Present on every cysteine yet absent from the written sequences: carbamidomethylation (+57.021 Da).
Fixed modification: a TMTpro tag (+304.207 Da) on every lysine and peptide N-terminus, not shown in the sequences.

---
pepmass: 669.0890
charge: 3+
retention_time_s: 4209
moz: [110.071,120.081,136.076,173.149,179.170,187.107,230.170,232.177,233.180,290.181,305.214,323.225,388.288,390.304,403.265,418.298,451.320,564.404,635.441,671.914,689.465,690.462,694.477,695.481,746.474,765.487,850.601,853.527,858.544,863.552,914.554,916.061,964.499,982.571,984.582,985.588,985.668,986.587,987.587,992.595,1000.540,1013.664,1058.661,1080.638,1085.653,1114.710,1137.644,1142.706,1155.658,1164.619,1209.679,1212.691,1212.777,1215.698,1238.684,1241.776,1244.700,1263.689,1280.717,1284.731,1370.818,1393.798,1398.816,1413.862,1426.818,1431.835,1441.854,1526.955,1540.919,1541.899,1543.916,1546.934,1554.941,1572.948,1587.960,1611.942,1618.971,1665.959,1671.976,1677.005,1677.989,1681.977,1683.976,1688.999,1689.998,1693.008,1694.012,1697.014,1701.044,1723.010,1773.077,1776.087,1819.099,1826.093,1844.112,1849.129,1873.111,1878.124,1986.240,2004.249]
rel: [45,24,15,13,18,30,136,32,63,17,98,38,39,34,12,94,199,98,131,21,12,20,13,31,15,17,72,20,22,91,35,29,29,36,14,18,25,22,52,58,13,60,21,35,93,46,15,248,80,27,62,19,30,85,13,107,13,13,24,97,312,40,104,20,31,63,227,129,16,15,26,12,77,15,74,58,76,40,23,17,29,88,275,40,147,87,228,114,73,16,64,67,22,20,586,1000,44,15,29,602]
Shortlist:
1. LKYEVEALK (99%)
Precursor mass error: +0.5 ppm
Share of listed intensity explained: 28%
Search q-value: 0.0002
From protein: Nuclear distribution protein nudE-like 1 (Ndel1, Q78PB6)
Position in protein: 72-80
Taxon: Rattus norvegicus
Precursor neutral mass: 2004.245 Da
Annotation:
Y immonium 136.076
tag ion 305.214
a1 390.304
b1 418.298
y1 451.320
y2 564.404
y3 635.441
y4-H2O 746.474
b2 850.601
y5 863.552
a3 985.668
y6 992.595
b3 1013.664
a4 1114.710
y7-H2O 1137.644
b4 1142.706
y7 1155.658
b5 1241.776
b6 1370.818
a7 1413.862
b7 1441.854
b8 1554.941
y8 1587.960

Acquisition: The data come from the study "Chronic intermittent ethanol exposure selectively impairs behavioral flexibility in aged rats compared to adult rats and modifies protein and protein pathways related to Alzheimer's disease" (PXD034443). The material is from Rattus norvegicus. Recorded for this sample: material: hippocampus; time: young adult (8 weeks old at start); tmt mix: ethanol gavage and water gavage rats; fraction: 12. Protein cleavage by trypsin. Acquired on Q Exactive HF.